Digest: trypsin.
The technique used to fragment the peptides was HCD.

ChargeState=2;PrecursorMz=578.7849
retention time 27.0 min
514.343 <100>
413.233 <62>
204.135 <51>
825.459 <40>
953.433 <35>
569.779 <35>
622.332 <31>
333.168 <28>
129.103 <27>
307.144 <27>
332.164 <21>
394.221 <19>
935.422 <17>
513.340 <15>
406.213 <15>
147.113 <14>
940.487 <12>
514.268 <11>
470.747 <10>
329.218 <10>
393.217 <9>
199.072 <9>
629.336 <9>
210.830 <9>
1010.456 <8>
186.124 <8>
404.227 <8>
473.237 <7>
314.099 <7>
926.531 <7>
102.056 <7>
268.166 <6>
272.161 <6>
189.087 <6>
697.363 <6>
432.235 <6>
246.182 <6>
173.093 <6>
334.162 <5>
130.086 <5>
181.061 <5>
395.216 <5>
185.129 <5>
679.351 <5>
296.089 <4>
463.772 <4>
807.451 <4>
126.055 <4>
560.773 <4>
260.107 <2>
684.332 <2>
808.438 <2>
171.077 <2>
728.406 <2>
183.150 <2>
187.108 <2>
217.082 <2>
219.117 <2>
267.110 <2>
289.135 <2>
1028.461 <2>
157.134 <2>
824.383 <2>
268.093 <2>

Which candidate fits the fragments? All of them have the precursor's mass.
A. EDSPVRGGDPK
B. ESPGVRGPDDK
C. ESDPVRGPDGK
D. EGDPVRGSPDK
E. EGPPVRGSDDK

The answer is ESDPVRGPDGK, option C. b and y ions matched to peaks: 9 for A, 6 for B, 14 for C, 3 for D and 3 for E.

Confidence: very strong
Fragment assignments:
mz,ion
413.233,y8++
204.135,y2
825.459,y8
953.433,b9
569.779,prec-H2O++
622.332,internal PVRGPD
129.103,y1-H2O
935.422,b9-H2O
147.113,y1
940.487,y9
514.268,y10++
470.747,y9++
199.072,b2-H2O
629.336,y6
1010.456,b10
186.124,y2-H2O
404.227,y8-H2O++
473.237,y5
314.099,b3-H2O
102.056,a1
189.087,a2
130.086,y1-NH3
807.451,y8-H2O
684.332,b6
808.438,y8-NH3
728.406,y7
187.108,y2-NH3
217.082,b2